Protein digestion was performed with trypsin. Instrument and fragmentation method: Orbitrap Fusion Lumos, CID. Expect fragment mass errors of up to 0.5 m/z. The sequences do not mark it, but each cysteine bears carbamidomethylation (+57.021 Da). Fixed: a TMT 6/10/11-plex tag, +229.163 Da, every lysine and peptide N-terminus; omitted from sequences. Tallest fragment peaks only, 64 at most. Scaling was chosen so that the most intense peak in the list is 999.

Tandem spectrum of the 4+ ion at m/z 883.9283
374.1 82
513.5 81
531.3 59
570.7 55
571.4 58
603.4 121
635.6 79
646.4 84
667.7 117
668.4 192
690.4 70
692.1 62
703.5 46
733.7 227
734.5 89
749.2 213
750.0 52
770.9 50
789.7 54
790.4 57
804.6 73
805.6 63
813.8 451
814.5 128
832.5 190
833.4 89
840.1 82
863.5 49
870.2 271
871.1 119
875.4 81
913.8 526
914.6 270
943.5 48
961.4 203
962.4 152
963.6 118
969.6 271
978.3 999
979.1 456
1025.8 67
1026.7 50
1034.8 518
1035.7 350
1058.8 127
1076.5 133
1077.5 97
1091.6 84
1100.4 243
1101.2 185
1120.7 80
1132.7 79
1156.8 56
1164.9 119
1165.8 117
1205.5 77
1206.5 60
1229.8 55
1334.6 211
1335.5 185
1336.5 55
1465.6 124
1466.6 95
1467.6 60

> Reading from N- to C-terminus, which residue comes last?
That is arginine (R).

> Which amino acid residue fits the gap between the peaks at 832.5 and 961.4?
It works out to 128.9, which fits glutamate (E) (residue mass 129.0).

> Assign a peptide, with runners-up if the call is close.
ATEDGEEDEEMIESIENLEDLKGHSVR
Conf.: near certain

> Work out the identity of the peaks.
* 513.5 = y7^2+
* 635.6 = y9^2+ +ED
* 692.1 = y10^2+ +L
* 749.2 = y11^2+ +N
* 870.2 = y13^2+ +IE
* 913.8 = y14^2+ +S
* 978.3 = y15^2+ +E
* 1034.8 = y16^2+ +I
* 690.4 = y16^3+
* 1100.4 = y17^2+ +M
* 1164.9 = y18^2+ +E
* 531.3 = b3 +ATE
* 646.4 = b4 +D
* 703.5 = b5 +G
* 832.5 = b6 +E
* 961.4 = b7 +E
* 1076.5 = b8 +D
* 1205.5 = b9 +E
* 1334.6 = b10 +E
* 667.7 = b10^2+
* 1465.6 = b11 +M
* 1132.7 = b18^2+
* 943.5 = b7-18
* 603.4 = b9^2+ or y14-18^3+
* 813.8 = y12^2+ or y19-18^3+
* 1091.6 = y17-17^2+ or y17-18^2+
* 833.4 = b6 iso1
* 962.4 = b7 iso1
* 1077.5 = b8 iso1
* 1206.5 = b9 iso1
* 1335.5 = b10 iso1
* 1466.6 = b11 iso1

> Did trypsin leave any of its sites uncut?
1 missed: after K22.

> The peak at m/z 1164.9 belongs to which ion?
The peak at m/z 1164.9 is y18^2+: the last 18 residues (EMIESIENLEDLKGHSVR), charge 2+.

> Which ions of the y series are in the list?
y7, y9, y10, y11, y13, y14, y15, y16, y17 and y18.

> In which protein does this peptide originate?
DNA replication licensing factor MCM2 (MCM2, P49736), residues 157 to 183.